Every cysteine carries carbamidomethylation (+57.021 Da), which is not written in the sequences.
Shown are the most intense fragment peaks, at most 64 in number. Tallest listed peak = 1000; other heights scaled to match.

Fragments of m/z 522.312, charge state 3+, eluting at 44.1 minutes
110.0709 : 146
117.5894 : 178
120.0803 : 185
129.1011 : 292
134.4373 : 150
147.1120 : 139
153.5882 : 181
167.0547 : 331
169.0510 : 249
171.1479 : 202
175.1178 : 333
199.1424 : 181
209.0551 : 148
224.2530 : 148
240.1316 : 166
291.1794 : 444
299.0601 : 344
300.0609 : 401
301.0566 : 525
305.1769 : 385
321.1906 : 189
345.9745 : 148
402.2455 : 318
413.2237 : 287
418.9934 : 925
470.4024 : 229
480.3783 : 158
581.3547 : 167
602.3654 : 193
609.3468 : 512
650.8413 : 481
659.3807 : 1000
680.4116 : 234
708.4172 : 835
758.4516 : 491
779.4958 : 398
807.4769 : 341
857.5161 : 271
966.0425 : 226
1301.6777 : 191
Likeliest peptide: QRQPVVVVGTVLNR (confidence 0.99)
Molecular formula: C68H121N23O19
Monoisotopic mass: 1563.9209 Da
Bonds covered: 8 of 13
From protein: Penicillin-binding protein activator LpoB (NITMOv2_3177, A0A0K2GF46)
Taxon: Nitrospira moscoviensis
Precursor neutral mass: 1563.914 Da
Stretches of unproven order: Q1-Q3, P4-V5, T10-V11, L12-N13
Fragment assignments:
- y(6)+, 659.3807
- b(6)+, 708.4172
- b(5)+, 609.3468
- y(7)+, 758.4516
- b(5)++, 305.1769
- b(7)+, 807.4769
- y(1)+, 175.1178
- y(3)+, 402.2455
- b(3)+, 413.2237
- y(8)+, 857.5161
- int VV-CO, 171.1479
- y(5)+, 602.3654
- y(6)-H2O++, 321.1906
- int VV, 199.1424
- a(5)+, 581.3547

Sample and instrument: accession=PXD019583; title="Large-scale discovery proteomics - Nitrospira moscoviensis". Sample species: Nitrospira moscoviensis. Enzymatic digestion was performed using trypsin. The instrument used was Q Exactive.